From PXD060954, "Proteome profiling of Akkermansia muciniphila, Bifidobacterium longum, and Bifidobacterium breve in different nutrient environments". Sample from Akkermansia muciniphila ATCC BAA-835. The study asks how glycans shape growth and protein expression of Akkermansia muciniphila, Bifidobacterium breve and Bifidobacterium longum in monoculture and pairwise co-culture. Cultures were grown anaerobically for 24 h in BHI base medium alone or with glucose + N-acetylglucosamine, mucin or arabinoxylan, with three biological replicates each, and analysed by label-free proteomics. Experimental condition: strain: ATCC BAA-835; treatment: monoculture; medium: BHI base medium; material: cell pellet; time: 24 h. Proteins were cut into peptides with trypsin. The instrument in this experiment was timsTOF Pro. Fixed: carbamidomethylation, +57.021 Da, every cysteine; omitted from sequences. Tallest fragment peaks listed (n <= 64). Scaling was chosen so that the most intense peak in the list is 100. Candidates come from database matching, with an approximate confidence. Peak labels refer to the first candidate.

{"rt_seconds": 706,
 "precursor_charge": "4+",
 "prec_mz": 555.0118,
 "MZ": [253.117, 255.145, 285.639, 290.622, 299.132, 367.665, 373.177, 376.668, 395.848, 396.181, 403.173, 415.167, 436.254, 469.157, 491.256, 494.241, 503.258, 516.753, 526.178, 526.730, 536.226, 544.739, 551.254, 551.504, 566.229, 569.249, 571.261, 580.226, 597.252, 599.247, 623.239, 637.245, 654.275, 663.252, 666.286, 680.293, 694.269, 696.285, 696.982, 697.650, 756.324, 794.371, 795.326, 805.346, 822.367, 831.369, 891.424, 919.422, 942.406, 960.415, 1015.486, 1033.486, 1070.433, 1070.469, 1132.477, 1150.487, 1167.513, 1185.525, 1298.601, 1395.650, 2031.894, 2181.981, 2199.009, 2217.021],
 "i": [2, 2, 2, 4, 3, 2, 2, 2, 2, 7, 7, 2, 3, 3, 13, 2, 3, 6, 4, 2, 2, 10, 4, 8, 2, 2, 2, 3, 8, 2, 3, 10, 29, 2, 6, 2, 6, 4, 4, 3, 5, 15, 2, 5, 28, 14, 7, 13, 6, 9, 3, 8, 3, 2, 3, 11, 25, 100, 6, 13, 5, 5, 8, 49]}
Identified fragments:
  491.256 y4
  831.369 y7 +GN(-17.03)W
  960.415 y8 +E
  544.739 y9^2 +Q
  1185.525 y10 +P
  1298.601 y11 +I
  1395.650 y12 +P
  2031.894 y18
  696.982 y19^3 +G
  597.252 b5
  299.132 b5^2
  654.275 b6 +G
  822.367 b8 +PA
  919.422 b9 +P
  516.753 b10^2 +I
  373.177 y3-NH3
  942.406 y8-H2O
  1070.469 y9-H2O
  536.226 y9-NH3^2
  1167.513 y10-H2O
  580.226 b5-NH3
  290.622 b5-NH3^2
  637.245 b6-NH3
  805.346 b8-NH3
  403.173 b8-NH3^2
  1015.486 b10-NH3
  794.371 a8
  891.424 a9
  2217.021 precursor
  436.254 internal PIPQ
  469.157 internal GCNH
First choice: KGCNHGPAPIPQEGN(-17.03)WTQSR
Certainty: leaning, 70%